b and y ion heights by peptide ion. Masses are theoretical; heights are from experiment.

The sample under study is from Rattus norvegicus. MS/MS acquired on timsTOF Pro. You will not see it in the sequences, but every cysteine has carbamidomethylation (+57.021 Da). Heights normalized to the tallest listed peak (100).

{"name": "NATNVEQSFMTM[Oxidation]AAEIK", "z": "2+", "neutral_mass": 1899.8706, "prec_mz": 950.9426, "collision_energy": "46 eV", "peaks": [[1500.707,11,"y13"],[1401.639,43,"y12"],[1272.596,13,"y11"],[1223.536,26,"b11"],[1144.538,62,"y10"],[1057.506,36,"y9"],[991.448,51,"b9"],[910.437,73,"y8"],[844.380,11,"b8"],[779.397,62,"y7"],[757.348,100,"b7"],[678.349,38,"y6"],[629.289,55,"b6"],[531.314,62,"y5"],[500.246,79,"b5"],[460.277,100,"y4"],[401.178,56,"b4"],[389.239,75,"y3"]]}

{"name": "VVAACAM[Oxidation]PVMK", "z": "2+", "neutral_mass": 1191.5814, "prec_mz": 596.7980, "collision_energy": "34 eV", "peaks": [[994.452,59,"y9"],[923.415,50,"y8"],[852.378,44,"y7"],[692.347,100,"y6"],[621.310,36,"y5"],[474.274,63,"y4"],[377.222,51,"y3"],[341.218,68,"b4"],[278.153,55,"y2"],[270.181,82,"b3"],[199.144,9,"b2"]]}

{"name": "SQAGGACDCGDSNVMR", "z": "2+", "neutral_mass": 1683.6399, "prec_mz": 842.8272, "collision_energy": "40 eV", "peaks": [[1469.557,34,"y14"],[1213.439,10,"y10"],[1053.409,50,"y9"],[938.382,8,"y8"],[778.351,78,"y7"],[721.330,38,"y6"],[632.246,39,"b7"],[519.271,41,"y4"],[306.159,100,"y2"]]}

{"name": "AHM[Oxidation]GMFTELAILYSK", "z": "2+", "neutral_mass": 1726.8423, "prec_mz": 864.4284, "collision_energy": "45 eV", "peaks": [[1519.754,16,"y13"],[1372.718,6,"y12"],[1218.565,21,"b11"],[1184.656,38,"y10"],[1105.480,26,"b10"],[1037.588,59,"y9"],[936.540,26,"y8"],[921.359,41,"b8"],[807.497,33,"y7"],[792.317,32,"b7"],[694.413,7,"y6"],[691.269,62,"b6"],[623.376,47,"y5"],[544.201,13,"b5"],[510.292,42,"y4"],[413.160,39,"b4"],[397.208,71,"y3"],[356.139,38,"b3"],[234.145,100,"y2"]]}

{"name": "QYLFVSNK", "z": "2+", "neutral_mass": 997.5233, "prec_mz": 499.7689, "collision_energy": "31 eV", "peaks": [[852.425,49,"b7"],[738.382,60,"b6"],[707.409,50,"y6"],[594.325,39,"y5"],[447.256,100,"y4"],[348.188,74,"y3"]]}

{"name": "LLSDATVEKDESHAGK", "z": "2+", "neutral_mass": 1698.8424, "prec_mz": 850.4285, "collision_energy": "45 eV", "peaks": [[1473.682,5,"y14"],[1386.650,17,"y13"],[1201.595,10,"b11"],[1200.585,16,"y11"],[1099.538,21,"y10"],[1072.552,47,"b10"],[1000.469,21,"y9"],[871.427,35,"y8"],[829.430,28,"b8"],[743.332,50,"y7"],[700.388,30,"b7"],[628.305,100,"y6"],[601.319,46,"b6"],[500.271,51,"b5"],[499.262,21,"y5"],[429.234,37,"b4"],[412.230,37,"y4"],[227.175,28,"b2"]]}

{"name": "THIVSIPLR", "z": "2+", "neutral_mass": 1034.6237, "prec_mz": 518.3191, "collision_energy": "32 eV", "peaks": [[934.583,16,"y8"],[797.524,57,"y7"],[748.435,25,"b7"],[684.440,100,"y6"],[585.372,78,"y5"],[538.298,11,"b5"],[498.340,9,"y4"],[451.266,37,"b4"],[385.256,21,"y3"],[352.198,19,"b3"],[239.114,48,"b2"]]}

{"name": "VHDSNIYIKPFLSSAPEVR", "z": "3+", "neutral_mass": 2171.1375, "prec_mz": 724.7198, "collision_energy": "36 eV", "peaks": [[1102.589,72,"y10"],[968.512,96,"y17²⁺"],[942.468,14,"b8"],[910.999,68,"y16²⁺"],[858.468,65,"y8"],[745.384,14,"y7"],[666.321,69,"b6"],[584.311,88,"b10²⁺"],[551.798,100,"y10²⁺"]]}

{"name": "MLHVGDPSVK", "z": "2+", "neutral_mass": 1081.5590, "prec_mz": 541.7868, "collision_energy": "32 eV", "peaks": [[838.442,100,"y8"],[837.392,54,"b8"],[701.383,80,"y7"],[653.308,56,"b6"],[602.314,57,"y6"],[538.281,51,"b5"],[430.266,45,"y4"],[382.191,60,"b3"],[246.181,71,"y2"]]}

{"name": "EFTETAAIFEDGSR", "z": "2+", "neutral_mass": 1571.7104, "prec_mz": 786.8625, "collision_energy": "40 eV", "peaks": [[1296.607,73,"y12"],[1195.559,44,"y11"],[1066.516,9,"y10"],[1010.483,74,"b9"],[965.469,100,"y9"],[894.432,82,"y8"],[823.394,58,"y7"],[750.330,47,"b7"],[710.310,49,"y6"],[679.293,77,"b6"],[608.256,28,"b5"],[563.242,54,"y5"],[507.209,96,"b4"],[434.199,57,"y4"],[378.166,81,"b3"],[319.172,82,"y3"],[277.118,98,"b2"]]}

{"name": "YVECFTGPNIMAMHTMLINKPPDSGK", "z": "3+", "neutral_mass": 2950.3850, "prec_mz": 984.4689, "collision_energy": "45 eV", "peaks": [[1383.607,47,"b12"],[1345.134,36,"y24²⁺"],[1280.613,21,"y23²⁺"],[1273.607,44,"b22²⁺"],[1225.080,100,"b21²⁺"],[1200.597,16,"y22²⁺"],[1199.645,33,"y11"],[1181.530,19,"b10"],[1127.063,74,"y21²⁺"],[1076.539,90,"y20²⁺"],[1068.605,47,"y10"],[1048.028,58,"y19²⁺"],[955.521,37,"y9"],[942.401,9,"b16²⁺"],[885.939,50,"y16²⁺"],[857.350,36,"b7"],[842.437,47,"y8"],[800.328,61,"b6"],[728.394,67,"y7"],[699.281,24,"b5"],[600.299,51,"y6"],[552.212,57,"b4"],[503.246,31,"y5"],[392.182,59,"b3"],[263.139,54,"b2"]]}

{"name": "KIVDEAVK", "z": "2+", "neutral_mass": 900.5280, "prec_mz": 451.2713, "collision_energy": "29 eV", "peaks": [[773.440,100,"y7"],[755.430,9,"b7"],[660.356,71,"y6"],[656.361,26,"b6"],[585.324,12,"b5"],[561.288,41,"y5"],[456.282,16,"b4"],[446.261,26,"y4"],[341.255,14,"b3"],[317.218,8,"y3"],[246.181,18,"y2"],[242.186,14,"b2"]]}